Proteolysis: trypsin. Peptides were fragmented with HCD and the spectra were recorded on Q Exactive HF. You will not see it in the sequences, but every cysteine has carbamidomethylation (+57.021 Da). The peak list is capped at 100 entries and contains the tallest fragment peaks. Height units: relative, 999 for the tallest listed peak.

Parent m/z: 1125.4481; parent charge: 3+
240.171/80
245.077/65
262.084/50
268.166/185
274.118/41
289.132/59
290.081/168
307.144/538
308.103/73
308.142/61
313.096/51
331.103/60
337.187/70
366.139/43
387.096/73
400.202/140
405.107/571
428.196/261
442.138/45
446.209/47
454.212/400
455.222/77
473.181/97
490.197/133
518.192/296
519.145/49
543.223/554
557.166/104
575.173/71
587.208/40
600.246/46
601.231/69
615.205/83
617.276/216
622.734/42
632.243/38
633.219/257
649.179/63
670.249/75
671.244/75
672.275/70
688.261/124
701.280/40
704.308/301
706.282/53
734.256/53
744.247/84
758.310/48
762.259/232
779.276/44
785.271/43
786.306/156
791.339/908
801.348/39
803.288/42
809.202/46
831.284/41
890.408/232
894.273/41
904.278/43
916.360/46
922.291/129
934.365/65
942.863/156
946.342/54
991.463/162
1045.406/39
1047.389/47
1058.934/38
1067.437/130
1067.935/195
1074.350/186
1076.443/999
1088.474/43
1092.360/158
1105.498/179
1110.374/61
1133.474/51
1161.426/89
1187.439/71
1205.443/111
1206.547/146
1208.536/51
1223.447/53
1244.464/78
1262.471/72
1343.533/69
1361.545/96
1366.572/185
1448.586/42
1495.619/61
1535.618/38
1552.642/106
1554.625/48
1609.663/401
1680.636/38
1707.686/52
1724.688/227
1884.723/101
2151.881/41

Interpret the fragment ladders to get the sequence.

From precursor m/z 1125.4481 and charge 3+, the neutral mass comes to 3373.322 Da.

Reading from the C-terminal end, the y series starts at water plus a proton (19.018):
y2 307.144: +288.126 = maybe C(+57.02) + K; order not shown
y3 454.212: +147.068 = F
y4 617.276: +163.064 = Y
y5 704.308: +87.032 = S
y6 791.339: +87.031 = S
y7 890.408: +99.069 = V
y8 991.463: +101.055 = T
y9 1105.498: +114.035 = N
y10 1206.547: +101.049 = T
y11 1366.572: +160.025 = C(+57.02)
y12 1495.619: +129.047 = E
y13 1552.642: +57.023 = G
y14 1609.663: +57.021 = G
y15 1724.688: +115.025 = D
y16 1884.723: +160.035 = C(+57.02)
y 2151.881: +267.158 = an unassigned stretch
Remainder from the last y ion to MH+: 1222.45 = an unassigned stretch

The b ions, taken from the N-terminus, build up from a proton (1.007):
b2 290.081: +289.074 = maybe C(+57.02) + E; order not shown
b3 405.107: +115.026 = D
b4 518.192: +113.085 = L/I
b5 633.219: +115.027 = D
b6 762.259: +129.040 = E
b7 922.291: +160.032 = C(+57.02)
b9 1110.374: +188.083 = maybe S + T; order not shown
b10 1223.447: +113.073 = L/I

Together the steps give {289.074}DLDEC{188.083}L{267.158}CDGGECTNTVSSYF{288.126}, with each open stretch written as its mass. Leu and Ile weigh the same, so both are written L.

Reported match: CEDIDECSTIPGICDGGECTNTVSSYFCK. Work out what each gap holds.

C(+57.02)E weighs 289.073, for the gap of 289.074.
ST weighs 188.080, for the gap of 188.083.
PGI weighs 267.158, for the gap of 267.158.
C(+57.02)K weighs 288.126, for the gap of 288.126.
The peptide's calculated mass is 3373.319 Da.

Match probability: 99%
Ion assignments: internal-ED = 245.077, a2 = 262.084, internal-IPG = 268.166, y2-H2O = 289.132, b2 = 290.081, y2 = 307.144, b3-H2O = 387.096, b3 = 405.107, internal-PGIC = 428.196, y3 = 454.212, a4 = 490.197, b4 = 518.192, internal-PGICD = 543.223, y4-NH3 = 600.246, b5-H2O = 615.205, y4 = 617.276, b5 = 633.219, y5 = 704.308, b6-H2O = 744.247, b6 = 762.259, y6 = 791.339, y7 = 890.408, b7-H2O = 904.278, b7 = 922.291, y16²⁺ = 942.863, y8 = 991.463, y19-H2O²⁺ = 1067.437, y19-NH3²⁺ = 1067.935, y19²⁺ = 1076.443, y9-NH3 = 1088.474, b9-H2O = 1092.360, y9 = 1105.498, b9 = 1110.374, b10-H2O = 1205.443, y10 = 1206.547, b10 = 1223.447, y11 = 1366.572, y12 = 1495.619, y13-NH3 = 1535.618, y13 = 1552.642, y14 = 1609.663, y15 = 1724.688, y16 = 1884.723, y19 = 2151.881